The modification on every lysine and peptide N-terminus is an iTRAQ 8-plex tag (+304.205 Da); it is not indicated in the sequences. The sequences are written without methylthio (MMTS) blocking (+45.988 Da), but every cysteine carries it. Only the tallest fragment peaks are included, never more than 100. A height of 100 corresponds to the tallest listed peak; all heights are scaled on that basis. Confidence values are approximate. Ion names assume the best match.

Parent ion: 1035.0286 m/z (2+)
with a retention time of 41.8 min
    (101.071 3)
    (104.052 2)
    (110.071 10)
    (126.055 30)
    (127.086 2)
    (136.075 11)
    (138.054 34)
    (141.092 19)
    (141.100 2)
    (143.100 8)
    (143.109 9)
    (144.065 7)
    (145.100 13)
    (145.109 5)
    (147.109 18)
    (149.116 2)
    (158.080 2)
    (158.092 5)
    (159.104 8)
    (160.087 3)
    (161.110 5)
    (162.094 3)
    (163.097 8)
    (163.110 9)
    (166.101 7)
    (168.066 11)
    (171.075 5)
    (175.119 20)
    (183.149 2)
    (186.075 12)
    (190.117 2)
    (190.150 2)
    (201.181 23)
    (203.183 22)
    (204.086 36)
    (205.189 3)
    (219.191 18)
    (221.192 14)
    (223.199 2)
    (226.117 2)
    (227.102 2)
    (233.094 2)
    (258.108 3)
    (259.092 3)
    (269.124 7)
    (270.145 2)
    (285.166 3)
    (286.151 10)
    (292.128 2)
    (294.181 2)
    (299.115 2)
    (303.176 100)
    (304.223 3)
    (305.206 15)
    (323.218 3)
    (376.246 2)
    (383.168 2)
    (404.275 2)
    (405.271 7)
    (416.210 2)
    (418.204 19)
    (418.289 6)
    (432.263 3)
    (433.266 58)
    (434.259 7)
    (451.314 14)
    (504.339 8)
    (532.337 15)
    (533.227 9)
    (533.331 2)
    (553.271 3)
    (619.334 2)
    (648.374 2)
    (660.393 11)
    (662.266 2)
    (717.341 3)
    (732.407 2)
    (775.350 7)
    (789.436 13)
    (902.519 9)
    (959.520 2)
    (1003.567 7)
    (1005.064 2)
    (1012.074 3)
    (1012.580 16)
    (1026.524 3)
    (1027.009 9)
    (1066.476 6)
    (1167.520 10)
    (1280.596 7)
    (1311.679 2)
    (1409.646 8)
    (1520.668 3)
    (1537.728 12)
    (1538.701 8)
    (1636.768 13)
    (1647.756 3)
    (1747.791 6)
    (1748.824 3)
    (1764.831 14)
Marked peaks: 101.07 (imm Q), 136.08 (imm Y), 158.09 (y1-NH3), 175.12 (y1), 258.11 (int. QE), 285.17 (y2-H2O), 286.15 (y2-NH3), 292.13 (int. YQ), 303.18 (y2), 405.27 (a1), 418.20 (y3), 433.27 (b1), 504.34 (a2), 532.34 (b2), 533.23 (y4), 660.39 (b3), 662.27 (y5), 775.35 (y6), 789.44 (b4), 902.52 (b5), 1003.57 (b6), 1066.48 (y8), 1167.52 (y9), 1280.60 (y10), 1409.65 (y11), 1520.67 (y12-NH3), 1636.77 (y13)
Sequence: QVQELTYQLEDDQR, high, 99%
Theoretical neutral mass: 2068.0380 Da
Share of listed intensity explained: 41%
Bond coverage: 12 of 13
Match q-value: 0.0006
Protein: Intermediate filament protein ifa-1 (ifa-1, A0A0V1F7E5)
Position in protein: 413-426
Protein's organism: Trichinella pseudospiralis

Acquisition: Species sampled: Trichinella pseudospiralis. ES proteins digested enzymatically, labelled with iTRAQ (113/117 USA, 114/118 AUS, 115/119 RUS), pooled and fractionated; LC-MS/MS on Q Exactive. Conditions of this sample: material: excretory-secretory products of muscle larvae; time: muscle larva stage; isolates mixed: USA, Australia, Russia (2 channels each). The protease used was trypsin. MS instrument: Q Exactive.